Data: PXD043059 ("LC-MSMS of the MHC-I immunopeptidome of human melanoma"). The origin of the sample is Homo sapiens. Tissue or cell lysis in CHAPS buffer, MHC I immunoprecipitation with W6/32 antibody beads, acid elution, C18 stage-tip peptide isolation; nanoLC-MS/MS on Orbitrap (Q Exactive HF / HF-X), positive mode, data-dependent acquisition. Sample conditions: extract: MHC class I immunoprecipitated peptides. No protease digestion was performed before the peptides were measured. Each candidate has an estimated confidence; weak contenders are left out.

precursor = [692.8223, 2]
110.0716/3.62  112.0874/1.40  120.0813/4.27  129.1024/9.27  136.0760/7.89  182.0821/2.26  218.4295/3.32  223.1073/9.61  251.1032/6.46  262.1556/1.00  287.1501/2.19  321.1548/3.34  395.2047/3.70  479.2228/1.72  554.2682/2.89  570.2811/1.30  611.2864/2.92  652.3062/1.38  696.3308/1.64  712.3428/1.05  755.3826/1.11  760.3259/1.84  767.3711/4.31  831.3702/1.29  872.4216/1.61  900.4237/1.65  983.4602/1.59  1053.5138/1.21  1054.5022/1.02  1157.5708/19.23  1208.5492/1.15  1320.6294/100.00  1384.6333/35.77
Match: SYFRASSTM(+15.99)RY
Confidence: 99%
PTMs: oxidation on M9
Elemental formula: C60H89N17O19S
Monoisotopic mass: 1383.6241 Da
Explained intensity: 36%
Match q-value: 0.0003
Species: Homo sapiens
Precursor neutral mass: 1383.630 Da
Order not shown by the fragments: S1-Y2, F3-R4, S7-T8, M9-R10
Labelled peaks:
mz,ion
112.09,imm. R-NH3
120.08,imm. F
136.08,imm. Y
182.08,y1+
223.11,a2+
251.10,b2+
321.15,y2-NH3+
554.27,b4+
696.33,y6-CH4SO+
712.34,b6+
760.33,y6+
767.37,y7-CH4SO+
831.37,y7+
900.42,b8+
983.46,b9-CH4SO+
1384.63,precursor+